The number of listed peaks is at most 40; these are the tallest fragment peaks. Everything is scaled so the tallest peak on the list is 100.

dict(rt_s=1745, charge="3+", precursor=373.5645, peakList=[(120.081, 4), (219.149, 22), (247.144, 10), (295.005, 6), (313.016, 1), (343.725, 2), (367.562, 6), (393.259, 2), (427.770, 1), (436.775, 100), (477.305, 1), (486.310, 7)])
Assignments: 393.259 [y6++]; 436.775 [y7++ +S]; 486.310 [y8++ +V]; 247.144 [b2 +FV]; 427.770 [y7-H2O++]; 477.305 [y8-H2O++]; 219.149 [a2]; 367.562 [precursor-H2O+++]; 120.081 [imm F]
Peptide matches:
* FVSLVRKNR (90%)
Mods: none | Formula: C50H87N17O12 | Theoretical neutral mass: 1117.6720 Da | Error: -0.3 ppm | Share of listed intensity explained: 94% | Backbone bonds with an ion: 3 of 8

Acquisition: The biological source of the sample is Homo sapiens. Conditions of this sample: material: peripheral blood mononuclear cells; clinical group: acute myeloid leukemia; extract: HLA-bound peptides (immunoprecipitation). The peptides were not produced by a protease digestion step. Fragmentation | CID.